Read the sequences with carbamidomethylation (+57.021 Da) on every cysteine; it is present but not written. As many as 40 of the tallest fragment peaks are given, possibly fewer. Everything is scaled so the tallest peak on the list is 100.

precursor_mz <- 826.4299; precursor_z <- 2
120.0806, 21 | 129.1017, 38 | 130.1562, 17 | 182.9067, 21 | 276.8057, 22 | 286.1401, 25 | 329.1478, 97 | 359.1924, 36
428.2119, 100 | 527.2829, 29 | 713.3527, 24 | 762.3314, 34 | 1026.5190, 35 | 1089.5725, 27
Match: (carb)-LGDVVVSSPAPDLPDK 40%; else none of these 60%
Precursor neutral mass: 1650.845 Da
Ions assigned:
120.0806, 21 "n/a" | 129.1017, 38 "a1" | 130.1562, 17 "n/a" | 182.9067, 21 "n/a" | 276.8057, 22 "n/a" | 286.1401, 25 "n/a" | 329.1478, 97 "b3" | 359.1924, 36 "y3"
428.2119, 100 "b4" | 527.2829, 29 "b5" | 713.3527, 24 "n/a" | 762.3314, 34 "n/a" | 1026.5190, 35 "y10" | 1089.5725, 27 "n/a"

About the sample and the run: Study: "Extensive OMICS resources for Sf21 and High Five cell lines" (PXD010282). Species listed for the study: Spodoptera frugiperda and Trichoplusia ni. The enzyme used for digestion was trypsin. The peak lists were processed by MaxQuant, which moves fragments of known charge to their 1+ m/z.